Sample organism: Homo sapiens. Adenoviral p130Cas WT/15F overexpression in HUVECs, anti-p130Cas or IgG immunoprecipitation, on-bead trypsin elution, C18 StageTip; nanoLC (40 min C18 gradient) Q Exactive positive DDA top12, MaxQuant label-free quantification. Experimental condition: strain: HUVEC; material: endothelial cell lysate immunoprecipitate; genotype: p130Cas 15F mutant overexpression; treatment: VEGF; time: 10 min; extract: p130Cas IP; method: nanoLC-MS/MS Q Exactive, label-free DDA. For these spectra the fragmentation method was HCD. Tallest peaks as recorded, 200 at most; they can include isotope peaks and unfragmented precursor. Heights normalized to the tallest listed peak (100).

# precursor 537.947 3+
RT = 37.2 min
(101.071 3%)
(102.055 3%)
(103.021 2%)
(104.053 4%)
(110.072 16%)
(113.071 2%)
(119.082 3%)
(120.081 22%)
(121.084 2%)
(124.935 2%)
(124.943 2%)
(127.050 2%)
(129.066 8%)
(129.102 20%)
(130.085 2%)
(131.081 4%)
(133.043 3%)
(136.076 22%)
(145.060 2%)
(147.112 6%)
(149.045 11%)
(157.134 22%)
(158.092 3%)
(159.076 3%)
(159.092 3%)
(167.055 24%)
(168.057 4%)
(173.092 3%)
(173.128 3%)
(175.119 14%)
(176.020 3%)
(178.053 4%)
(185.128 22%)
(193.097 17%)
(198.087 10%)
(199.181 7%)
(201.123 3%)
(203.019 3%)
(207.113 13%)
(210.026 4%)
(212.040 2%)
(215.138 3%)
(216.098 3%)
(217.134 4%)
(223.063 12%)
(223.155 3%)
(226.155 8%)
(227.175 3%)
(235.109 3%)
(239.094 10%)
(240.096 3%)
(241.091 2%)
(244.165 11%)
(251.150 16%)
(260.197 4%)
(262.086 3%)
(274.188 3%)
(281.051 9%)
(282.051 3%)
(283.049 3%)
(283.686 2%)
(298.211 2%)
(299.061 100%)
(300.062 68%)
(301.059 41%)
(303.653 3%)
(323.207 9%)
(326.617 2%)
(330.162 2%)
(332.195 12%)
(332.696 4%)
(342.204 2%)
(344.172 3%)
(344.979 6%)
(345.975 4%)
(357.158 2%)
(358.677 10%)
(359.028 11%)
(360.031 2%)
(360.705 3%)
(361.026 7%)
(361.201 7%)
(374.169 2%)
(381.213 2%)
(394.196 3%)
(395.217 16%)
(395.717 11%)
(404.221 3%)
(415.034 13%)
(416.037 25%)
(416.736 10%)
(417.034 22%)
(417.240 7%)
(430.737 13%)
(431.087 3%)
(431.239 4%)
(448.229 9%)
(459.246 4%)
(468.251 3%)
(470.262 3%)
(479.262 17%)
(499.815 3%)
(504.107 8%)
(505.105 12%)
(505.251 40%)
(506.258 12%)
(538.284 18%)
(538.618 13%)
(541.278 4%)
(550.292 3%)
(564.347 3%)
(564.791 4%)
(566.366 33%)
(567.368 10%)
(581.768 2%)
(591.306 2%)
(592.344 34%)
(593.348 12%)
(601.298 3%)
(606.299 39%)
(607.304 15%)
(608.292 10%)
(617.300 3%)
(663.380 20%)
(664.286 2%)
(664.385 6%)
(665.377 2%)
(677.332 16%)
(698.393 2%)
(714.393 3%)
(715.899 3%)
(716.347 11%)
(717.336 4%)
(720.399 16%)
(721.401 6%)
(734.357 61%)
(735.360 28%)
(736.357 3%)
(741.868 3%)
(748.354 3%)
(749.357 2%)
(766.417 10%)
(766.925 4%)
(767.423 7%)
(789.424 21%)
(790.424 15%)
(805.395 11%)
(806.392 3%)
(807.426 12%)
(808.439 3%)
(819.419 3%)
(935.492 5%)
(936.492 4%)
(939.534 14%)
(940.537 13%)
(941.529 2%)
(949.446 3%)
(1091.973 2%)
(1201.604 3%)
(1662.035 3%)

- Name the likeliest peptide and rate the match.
  HLLDLAGSAGATGSWR
Chance of being right: 0.99
Alternatives: none found

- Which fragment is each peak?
  175.119: y1; 361.201: y2; 448.229: y3; 505.251: y4; 606.299: y5; 303.653: y5++; 677.332: y6; 734.357: y7; 805.395: y8; 949.446: y10; 251.150: b2; 479.262: b4; 592.344: b5; 663.380: b6; 332.195: b6++; 720.399: b7; 360.705: b7++; 807.426: b8; 404.221: b8++; 935.492: b10; 468.251: b10++; 158.092: y1-NH3; 344.172: y2-NH3; 330.162: y6-H2O++; 716.347: y7-H2O; 717.336: y7-NH3; 358.677: y7-H2O++; 394.196: y8-H2O++; 789.424: b8-H2O; 395.217: b8-H2O++; 430.737: b9-H2O++; 459.246: b10-H2O++; 223.155: a2; 564.347: a5; 198.087: internal AGS-H2O; 216.098: internal AGS; 342.204: internal LLD; 110.072: imm(H); 159.092: imm(W); 332.696: b6++ 13C; 395.717: b8-H2O++ 13C; 431.239: b9-H2O++ 13C; 506.258: y4 13C; 593.348: b5 13C; 607.304: y5 13C; 664.385: b6 13C; 721.401: b7 13C; 735.360: y7 13C; 736.357: y7 13C2; 790.424: b8-H2O 13C; 806.392: y8 13C; 936.492: b10 13C

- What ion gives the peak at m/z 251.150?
  Peak m/z 251.150 -> b2: the first 2 residues (HL), charge 1+.

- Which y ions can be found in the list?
  y1, y2, y3, y4, y5, y6, y7, y8 and y10.